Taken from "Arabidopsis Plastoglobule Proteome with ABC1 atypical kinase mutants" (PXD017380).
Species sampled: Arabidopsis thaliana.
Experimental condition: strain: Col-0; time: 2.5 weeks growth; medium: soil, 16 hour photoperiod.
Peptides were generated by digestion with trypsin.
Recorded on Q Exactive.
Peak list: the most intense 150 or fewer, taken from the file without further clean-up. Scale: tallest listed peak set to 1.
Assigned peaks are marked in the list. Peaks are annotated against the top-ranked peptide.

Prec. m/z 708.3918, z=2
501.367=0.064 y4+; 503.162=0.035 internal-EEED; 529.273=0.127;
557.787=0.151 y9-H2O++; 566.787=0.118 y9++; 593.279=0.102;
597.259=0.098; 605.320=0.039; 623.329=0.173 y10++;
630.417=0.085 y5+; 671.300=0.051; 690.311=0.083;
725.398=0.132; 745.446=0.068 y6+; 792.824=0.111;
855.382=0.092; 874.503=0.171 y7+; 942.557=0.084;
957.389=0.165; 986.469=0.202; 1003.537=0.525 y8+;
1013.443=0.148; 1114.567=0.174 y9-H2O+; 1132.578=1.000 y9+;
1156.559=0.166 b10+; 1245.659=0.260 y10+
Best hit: GLIEEEDEKLLK
Estimated probability: 90%
Competing matches: none
Mods: none
Molecular formula: C62H106N14O23
Monoisotopic mass: 1414.7555 Da
Bonds covered: 8 of 11
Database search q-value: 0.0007
Measured neutral mass: 1414.769 Da
Order not fixed by the main ion series: G1-L2, K9-L10, L11-K12